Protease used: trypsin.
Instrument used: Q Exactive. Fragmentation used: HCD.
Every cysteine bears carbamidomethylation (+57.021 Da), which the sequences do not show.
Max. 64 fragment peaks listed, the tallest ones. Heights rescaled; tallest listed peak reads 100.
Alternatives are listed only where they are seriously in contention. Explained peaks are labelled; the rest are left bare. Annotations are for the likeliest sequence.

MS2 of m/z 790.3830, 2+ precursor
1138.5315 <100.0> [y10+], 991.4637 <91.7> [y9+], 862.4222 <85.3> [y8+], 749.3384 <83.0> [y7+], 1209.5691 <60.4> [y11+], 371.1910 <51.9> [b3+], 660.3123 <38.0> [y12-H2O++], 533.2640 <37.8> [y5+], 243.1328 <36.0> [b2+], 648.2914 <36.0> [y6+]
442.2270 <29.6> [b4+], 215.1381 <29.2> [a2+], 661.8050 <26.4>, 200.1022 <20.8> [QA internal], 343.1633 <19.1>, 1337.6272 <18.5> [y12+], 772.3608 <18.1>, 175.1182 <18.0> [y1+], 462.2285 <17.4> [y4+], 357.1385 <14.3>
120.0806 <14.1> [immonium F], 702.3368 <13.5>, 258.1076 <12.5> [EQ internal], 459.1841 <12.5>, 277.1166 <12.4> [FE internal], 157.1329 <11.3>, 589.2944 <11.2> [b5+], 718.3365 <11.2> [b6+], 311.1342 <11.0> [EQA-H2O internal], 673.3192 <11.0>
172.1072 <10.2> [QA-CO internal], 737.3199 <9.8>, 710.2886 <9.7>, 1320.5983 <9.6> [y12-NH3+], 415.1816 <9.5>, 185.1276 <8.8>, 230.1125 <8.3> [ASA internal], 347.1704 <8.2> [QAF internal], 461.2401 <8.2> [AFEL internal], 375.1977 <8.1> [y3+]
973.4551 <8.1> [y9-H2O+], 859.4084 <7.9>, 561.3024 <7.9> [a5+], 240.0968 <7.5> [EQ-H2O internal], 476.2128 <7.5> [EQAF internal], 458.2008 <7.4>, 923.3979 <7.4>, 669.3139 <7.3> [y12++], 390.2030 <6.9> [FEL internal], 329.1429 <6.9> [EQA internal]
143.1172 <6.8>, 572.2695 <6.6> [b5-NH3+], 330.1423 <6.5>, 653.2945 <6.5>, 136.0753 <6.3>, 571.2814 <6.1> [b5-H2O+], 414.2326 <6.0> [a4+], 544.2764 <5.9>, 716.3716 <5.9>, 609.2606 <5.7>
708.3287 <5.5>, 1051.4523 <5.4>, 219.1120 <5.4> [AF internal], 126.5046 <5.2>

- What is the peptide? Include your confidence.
  LEQAFELTDASAER 0.99

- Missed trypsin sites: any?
  Zero missed sites.

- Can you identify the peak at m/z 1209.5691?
  The ion y11+ gives the peak at m/z 1209.5691; it corresponds to the last 11 residues (AFELTDASAER), charge 1+.

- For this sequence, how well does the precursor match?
  Against the calculated m/z of 790.3836, the error is -0.7 ppm.